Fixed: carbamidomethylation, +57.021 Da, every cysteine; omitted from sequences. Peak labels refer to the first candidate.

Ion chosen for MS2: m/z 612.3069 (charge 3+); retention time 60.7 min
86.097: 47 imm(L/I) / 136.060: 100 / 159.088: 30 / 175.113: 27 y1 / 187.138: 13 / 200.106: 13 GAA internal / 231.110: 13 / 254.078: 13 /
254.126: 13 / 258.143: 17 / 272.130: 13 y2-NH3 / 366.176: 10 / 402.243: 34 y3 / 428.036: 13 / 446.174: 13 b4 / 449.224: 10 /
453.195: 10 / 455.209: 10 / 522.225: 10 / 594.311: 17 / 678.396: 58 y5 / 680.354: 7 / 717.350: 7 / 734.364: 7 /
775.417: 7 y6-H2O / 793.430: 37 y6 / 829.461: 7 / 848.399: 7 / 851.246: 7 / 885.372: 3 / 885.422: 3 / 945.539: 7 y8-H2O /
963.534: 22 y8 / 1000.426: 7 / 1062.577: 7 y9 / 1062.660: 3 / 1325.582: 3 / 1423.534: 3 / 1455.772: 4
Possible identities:
1) DSWGAAGQVGLDYLINR	90%
Modifications: none | Calculated monoisotopic mass: 1833.9010 Da | Backbone bonds with an ion: 7 of 16 | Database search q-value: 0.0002 | Measured neutral mass: 1833.899 Da | Stretches of unproven order: D1-G4, A5-Q8, G10-L11, Y13-L14, I15-N16

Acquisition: For digestion, trypsin was used.